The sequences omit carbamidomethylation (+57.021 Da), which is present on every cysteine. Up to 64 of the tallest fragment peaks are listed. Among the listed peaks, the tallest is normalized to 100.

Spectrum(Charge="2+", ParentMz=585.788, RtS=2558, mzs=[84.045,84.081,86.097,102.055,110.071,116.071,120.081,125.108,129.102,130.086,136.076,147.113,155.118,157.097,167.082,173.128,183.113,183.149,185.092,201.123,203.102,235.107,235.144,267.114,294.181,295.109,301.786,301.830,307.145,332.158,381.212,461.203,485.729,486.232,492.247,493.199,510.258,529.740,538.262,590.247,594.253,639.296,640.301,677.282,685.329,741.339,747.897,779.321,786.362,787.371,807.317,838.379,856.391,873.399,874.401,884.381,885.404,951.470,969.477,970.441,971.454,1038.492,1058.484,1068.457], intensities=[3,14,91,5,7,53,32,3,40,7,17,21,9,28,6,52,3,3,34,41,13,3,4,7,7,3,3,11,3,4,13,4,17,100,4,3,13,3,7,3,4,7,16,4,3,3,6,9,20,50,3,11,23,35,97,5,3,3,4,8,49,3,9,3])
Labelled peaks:
mz,ion
84.05,E-H2O immonium
84.08,K-NH3 immonium
86.10,L/I immonium
102.06,E immonium
120.08,F immonium
129.10,y1-H2O
130.09,y1-NH3
147.11,y1
173.13,a2
183.11,b2-H2O
201.12,b2
294.18,y2
332.16,internal PSF
381.21,y3
461.20,internal PSFE
485.73,y8++
492.25,y4-H2O
510.26,y4
590.25,internal PSFEE
639.30,y5
786.36,y6
873.40,y7
970.44,y8
Putative peptide: LSPSFEESFK
P(correct): 0.99
Chemical formula: C54H79N11O18; Monoisotopic mass: 1169.5605 Da; Bonds covered: 8 of 9; From protein: Clustered mitochondria protein homolog (CLU1, A0A8S8ZTN5); Residues whose order the peaks leave open: L1-S2

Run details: The biological source of the sample is Sordaria macrospora. Experimental condition: strain: R19027 (wild type); genotype: wild type; genome: PRJNA391581; material: mycelium; time: 7 days; medium: BMM liquid medium; method: trypsin digestion, pH 8. Proteolysis was carried out with trypsin.